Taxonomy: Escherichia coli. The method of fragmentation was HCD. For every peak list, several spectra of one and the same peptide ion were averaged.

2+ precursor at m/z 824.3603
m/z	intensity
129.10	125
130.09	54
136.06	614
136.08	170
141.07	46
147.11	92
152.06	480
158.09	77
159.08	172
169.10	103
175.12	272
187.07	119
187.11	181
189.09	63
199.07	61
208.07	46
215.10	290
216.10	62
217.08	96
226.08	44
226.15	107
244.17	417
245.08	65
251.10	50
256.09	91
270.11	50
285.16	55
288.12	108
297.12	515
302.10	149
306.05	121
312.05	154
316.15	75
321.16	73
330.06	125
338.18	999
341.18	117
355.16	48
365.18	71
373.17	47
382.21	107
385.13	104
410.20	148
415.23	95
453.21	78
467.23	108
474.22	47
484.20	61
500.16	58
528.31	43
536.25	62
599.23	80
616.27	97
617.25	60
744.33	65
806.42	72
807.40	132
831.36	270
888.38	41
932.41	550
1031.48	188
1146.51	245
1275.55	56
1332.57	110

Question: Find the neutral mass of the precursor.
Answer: The expression (m/z − 1.00728) × 2 evaluates to 1646.706 Da.

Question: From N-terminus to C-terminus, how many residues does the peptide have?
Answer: Length: 14 residues.

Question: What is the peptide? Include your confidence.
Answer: VDTGEDVTSQYDYR (99%)

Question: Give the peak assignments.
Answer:
Y immonium: 136.08
internal-TG-H2O: 141.07
y1-NH3: 158.09
internal-TG: 159.08
y1: 175.12
internal-GE: 187.07
a2: 187.11
internal-TS: 189.09
internal-DT-H2O: 199.07
b2: 215.10
internal-SQ: 216.10
internal-DT: 217.08
internal-ED: 245.08
internal-TGE-H2O: 270.11
internal-TGE: 288.12
internal-GED: 302.10
b3: 316.15
y2-NH3: 321.16
y2: 338.18
b4-H2O: 355.16
b4: 373.17
y3: 453.21
b5-H2O: 484.20
b6-H2O: 599.23
y4: 616.27
b6: 617.25
y5: 744.33
y6: 831.36
y7: 932.41
y8: 1031.48
y9: 1146.51
y10: 1275.55
y11: 1332.57

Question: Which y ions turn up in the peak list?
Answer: y1, y2, y3, y4, y5, y6, y7, y8, y9, y10 and y11.

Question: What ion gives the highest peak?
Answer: m/z 338.18 represents y2, namely the last 2 residues (YR), charge 1+.